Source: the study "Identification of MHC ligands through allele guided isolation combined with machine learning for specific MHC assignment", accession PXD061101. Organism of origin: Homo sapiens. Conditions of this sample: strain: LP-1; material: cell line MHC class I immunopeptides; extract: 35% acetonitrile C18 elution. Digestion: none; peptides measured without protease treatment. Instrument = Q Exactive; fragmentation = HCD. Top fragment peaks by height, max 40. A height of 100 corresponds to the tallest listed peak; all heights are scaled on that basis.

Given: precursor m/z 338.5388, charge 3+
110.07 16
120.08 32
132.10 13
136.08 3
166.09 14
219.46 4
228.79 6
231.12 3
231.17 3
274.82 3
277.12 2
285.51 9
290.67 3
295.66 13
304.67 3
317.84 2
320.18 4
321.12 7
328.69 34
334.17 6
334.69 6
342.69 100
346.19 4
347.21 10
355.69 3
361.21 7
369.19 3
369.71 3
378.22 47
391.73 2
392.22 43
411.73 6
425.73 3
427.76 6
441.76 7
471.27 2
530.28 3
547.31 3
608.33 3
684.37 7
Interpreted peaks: 132.10 is y1 +L, 231.17 is y2 +V, 547.31 is b4, 684.37 is b5 +H, 342.69 is b5++, 392.22 is b6++ +V, 441.76 is b7++ +V, 530.28 is b4-NH3, 334.17 is b5-NH3++, 110.07 is immonium H, 136.08 is immonium Y
Rank 1: RRYAHVVL, confident
Chemical formula: C46H76N16O10 | Monoisotopic mass: 1012.5930 Da | Mass error: +1.5 ppm | Backbone bonds with an ion: 4 of 7 | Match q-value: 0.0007 | Protein: Small ribosomal subunit protein uS13 (RPS18, P62269) | Position in protein: 38-45